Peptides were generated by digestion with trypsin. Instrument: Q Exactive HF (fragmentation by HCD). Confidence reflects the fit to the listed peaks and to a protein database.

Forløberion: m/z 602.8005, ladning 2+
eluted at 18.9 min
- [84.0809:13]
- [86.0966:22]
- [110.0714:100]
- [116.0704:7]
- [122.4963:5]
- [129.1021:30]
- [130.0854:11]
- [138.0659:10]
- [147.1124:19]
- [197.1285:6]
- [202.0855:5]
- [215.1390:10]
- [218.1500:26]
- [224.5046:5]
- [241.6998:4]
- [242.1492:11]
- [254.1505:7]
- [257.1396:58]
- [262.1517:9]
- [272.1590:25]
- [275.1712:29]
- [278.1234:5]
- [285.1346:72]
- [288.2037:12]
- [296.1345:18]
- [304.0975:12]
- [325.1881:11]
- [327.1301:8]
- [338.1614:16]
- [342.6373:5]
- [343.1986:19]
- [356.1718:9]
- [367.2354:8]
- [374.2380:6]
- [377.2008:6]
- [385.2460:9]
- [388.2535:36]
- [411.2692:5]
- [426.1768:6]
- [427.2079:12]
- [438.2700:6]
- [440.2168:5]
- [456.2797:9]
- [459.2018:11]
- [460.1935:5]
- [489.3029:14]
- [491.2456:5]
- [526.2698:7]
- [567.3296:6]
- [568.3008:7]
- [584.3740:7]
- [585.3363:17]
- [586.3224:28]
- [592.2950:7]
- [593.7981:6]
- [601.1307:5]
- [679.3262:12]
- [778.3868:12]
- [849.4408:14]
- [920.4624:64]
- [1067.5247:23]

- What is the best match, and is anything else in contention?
  HFAAVSTNTEK, probability 99%

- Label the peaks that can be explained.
  * 147.1124 = y_1
* 377.2008 = y_3
* 491.2456 = y_4
* 592.2950 = y_5
* 679.3262 = y_6
* 778.3868 = y_7
* 849.4408 = y_8
* 920.4624 = y_9
* 1067.5247 = y_10
* 285.1346 = b_2
* 356.1718 = b_3
* 427.2079 = b_4
* 526.2698 = b_5
* 129.1021 = y_1-H2O
* 130.0854 = y_1-NH3
* 338.1614 = b_3-H2O
* 257.1396 = a_2
* 593.7981 = prec-H2O²⁺
* 242.1492 = internal-AAV
* 84.0809 = immonium K-NH3
* 110.0714 = immonium H

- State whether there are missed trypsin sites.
  The peptide contains none.

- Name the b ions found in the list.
  b2, b3, b4 and b5.

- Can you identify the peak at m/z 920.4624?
  m/z 920.4624 = y_9; the last 9 residues (AAVSTNTEK), charge 1+.

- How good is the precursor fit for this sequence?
  A theoretical m/z of 602.8015 puts the error at -1.6 ppm.